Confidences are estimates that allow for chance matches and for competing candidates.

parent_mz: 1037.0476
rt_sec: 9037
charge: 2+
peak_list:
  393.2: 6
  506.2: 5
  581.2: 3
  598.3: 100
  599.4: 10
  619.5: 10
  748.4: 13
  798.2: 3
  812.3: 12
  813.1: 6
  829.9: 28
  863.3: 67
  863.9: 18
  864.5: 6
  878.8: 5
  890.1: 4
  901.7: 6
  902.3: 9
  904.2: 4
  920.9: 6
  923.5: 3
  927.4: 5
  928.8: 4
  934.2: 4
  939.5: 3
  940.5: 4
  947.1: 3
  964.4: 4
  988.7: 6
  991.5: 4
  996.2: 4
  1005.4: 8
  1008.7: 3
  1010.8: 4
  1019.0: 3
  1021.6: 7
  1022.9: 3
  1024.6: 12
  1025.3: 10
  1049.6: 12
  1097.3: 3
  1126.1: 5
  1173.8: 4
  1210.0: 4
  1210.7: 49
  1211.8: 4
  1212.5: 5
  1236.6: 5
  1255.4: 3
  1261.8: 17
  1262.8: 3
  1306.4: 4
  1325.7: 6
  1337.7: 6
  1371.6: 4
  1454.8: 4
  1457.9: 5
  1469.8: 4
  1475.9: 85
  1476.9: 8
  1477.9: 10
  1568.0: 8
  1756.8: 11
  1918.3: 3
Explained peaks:
598.3 y5
812.3 y7 +VD
927.4 y8 +D
1024.6 y9 +P
1210.7 y10 +W
1325.7 y11 +N(+0.98)
1454.8 y12 +E
393.2 b1 +(+229.16)-Y
506.2 b2 +I
619.5 b3 +L
748.4 b4 +E
863.3 b5 +N(+0.98)
1049.6 b6 +W
1261.8 b8 +PD
1475.9 b10 +VD
1457.9 b10-H2O
1021.6 a6
599.4 y5 M+1
813.1 y7 M+1
1211.8 y10 M+1
1262.8 b8 M+1
1476.9 b10 M+1
Suggested sequence: (+229.16)-YILEN(+0.98)WPDVDPNVLR
How sure: 99%
Elemental formula: C93[13C]4H146N21[15N]O28 | Calculated monoisotopic mass: 2072.0781 Da | Error: +1.2 ppm | Source protein: Histone H1/5 (PAPYR_8707, A0ABQ8UA44) | Residues: 80-94 | Measured neutral mass: 2072.081 Da | Order not fixed by the main ion series: V9-D10, P11-R15

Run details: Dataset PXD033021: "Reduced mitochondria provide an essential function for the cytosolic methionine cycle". Species: Paratrimastix pyriformis. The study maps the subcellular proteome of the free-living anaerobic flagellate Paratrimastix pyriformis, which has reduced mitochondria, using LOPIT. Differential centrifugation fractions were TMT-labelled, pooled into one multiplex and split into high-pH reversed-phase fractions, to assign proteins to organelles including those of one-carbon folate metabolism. Sample conditions: material: cells; tmt channels: differential centrifugation subcellular fractions (LOPIT). Enzyme: trypsin. Spectra were recorded on Orbitrap Fusion using CID fragmentation. Fragment tolerance: 0.5 m/z.